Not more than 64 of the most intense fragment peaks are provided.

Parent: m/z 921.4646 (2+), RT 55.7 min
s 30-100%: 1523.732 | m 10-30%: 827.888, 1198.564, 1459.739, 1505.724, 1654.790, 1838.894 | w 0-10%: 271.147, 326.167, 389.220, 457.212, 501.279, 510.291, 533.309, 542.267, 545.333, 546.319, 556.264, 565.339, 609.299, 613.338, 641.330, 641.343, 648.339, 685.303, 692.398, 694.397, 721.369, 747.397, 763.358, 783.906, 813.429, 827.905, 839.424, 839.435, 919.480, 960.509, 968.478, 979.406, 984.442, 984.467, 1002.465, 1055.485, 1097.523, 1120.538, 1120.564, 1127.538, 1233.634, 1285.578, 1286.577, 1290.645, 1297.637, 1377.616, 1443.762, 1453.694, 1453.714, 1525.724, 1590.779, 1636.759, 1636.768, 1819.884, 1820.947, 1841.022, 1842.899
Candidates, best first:
1. GAFIYGIC(cam)NVVDSSIAR (highly likely)
Modifications: carbamidomethylation on C8 | Chemical formula: C81H128N22O25S | Mass error: +0.3 ppm | Matched intensity: 8% | Cleavages seen: 9 of 16 | Species: Chryseobacterium nematophagum | Measured neutral mass: 1840.915 Da | Residues whose order the peaks leave open: G1-F3, N9-V10, S13-R17
Matched peaks: 747.397 y7+, 1290.645 y12+, 960.509 y9+, 648.339 y6+, 609.299 b6+, 1233.634 y11+, 1120.538 y10+, 389.220 b4+, 533.309 y5+, 783.906 y14++, 1453.714 y13+
Looks chimeric with: LAMPEVTEEM(ox)FLDGLK (2+), giving 542.267 b5+, 545.333 y5+, 641.330 b6+, 692.398 y6+, 839.435 y7+, 968.478 y8+, 1097.523 y9+, 1198.564 y10+, 1297.637 y11+, 1523.732 y13+

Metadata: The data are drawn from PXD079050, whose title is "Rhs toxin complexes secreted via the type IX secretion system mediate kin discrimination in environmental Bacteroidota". Sample from Chryseobacterium nematophagum. Sample details: material: culture supernatant (secreted proteins); time: overnight culture; extract: TCA precipitation. The digesting enzyme was trypsin. Measured on timsTOF HT.